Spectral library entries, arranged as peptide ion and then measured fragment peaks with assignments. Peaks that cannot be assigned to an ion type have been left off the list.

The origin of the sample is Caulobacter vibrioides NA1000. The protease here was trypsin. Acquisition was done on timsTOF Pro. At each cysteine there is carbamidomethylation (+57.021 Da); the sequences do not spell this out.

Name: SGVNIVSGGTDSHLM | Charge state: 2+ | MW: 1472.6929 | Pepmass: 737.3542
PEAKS
- (330.175 4) <a4>
- (341.147 4) <b4-NH3>
- (358.170 18) <b4>
- (400.204 6) <y3>
- (443.259 36) <a5>
- (471.258 56) <b5>
- (502.226 6) <y10++>
- (553.296 22) <b6-NH3>
- (570.321 38) <b6>
- (657.355 5) <b7>
- (728.848 4) <prec-NH3++>
- (729.353 8) <prec-NH3++ M+1>
- (760.326 25) <y7>
- (817.348 44) <y8>
- (872.446 7) <b10>
- (886.369 10) <y9-H2O>
- (904.382 82) <y9>
- (985.444 7) <y10-H2O>
- (1003.451 100) <y10>
- (1116.534 5) <y11>
- (1213.562 4) <y12-NH3>
- (1230.562 4) <y12>
- (1473.699 50) <prec>
P(correct): 99%